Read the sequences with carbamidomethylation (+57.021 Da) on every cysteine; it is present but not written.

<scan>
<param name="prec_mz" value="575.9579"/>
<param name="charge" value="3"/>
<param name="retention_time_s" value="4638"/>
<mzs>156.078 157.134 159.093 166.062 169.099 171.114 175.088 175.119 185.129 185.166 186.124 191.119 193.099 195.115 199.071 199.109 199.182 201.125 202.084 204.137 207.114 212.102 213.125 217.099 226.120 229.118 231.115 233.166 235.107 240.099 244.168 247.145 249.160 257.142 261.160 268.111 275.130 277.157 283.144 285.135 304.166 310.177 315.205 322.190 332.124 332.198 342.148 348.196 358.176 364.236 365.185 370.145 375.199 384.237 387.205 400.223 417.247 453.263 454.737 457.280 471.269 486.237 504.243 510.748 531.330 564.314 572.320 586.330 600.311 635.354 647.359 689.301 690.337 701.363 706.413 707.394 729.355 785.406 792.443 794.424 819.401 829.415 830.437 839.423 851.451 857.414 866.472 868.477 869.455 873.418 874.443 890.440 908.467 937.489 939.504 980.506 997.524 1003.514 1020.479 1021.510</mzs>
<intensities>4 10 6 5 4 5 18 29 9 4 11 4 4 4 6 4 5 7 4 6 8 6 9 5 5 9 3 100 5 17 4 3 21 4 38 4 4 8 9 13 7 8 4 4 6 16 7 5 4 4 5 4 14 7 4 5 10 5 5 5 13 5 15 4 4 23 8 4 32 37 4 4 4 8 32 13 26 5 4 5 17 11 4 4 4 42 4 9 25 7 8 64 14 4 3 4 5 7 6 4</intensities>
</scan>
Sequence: RGGLSEEQYAAFLER
Chance of being right: 0.99
Runners-up: nothing close
Molecular formula: C75H116N22O25
Calculated mass: 1724.8482 Da
Error: +2.1 ppm
Explained intensity: 31%
Bond coverage: 11 of 14
Species: Bombyx mori
Measured neutral mass: 1724.852 Da
Order taken from the database: R1-L4
Identified fragments:
| m/z | ion |
|---|---|
| 175.12 | y1 |
| 304.17 | y2 |
| 332.20 | AFL internal |
| 365.19 | b7++ |
| 384.24 | b4 |
| 400.22 | y3-NH3 |
| 417.25 | y3 |
| 453.26 | b5-H2O |
| 471.27 | b5 |
| 510.75 | b9++ |
| 564.31 | y4 |
| 572.32 | a6 |
| 600.31 | b6 |
| 635.35 | y5 |
| 701.36 | a7 |
| 729.36 | b7 |
| 829.42 | a8 |
| 851.45 | y7-H2O |
| 857.41 | b8 |
| 869.46 | y7 |
| 1020.48 | b9 |

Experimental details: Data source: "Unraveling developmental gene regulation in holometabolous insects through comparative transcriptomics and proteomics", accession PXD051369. The sample analysed here came from Bombyx mori. Digest: trypsin. Acquisition: HCD on Orbitrap Exploris 480.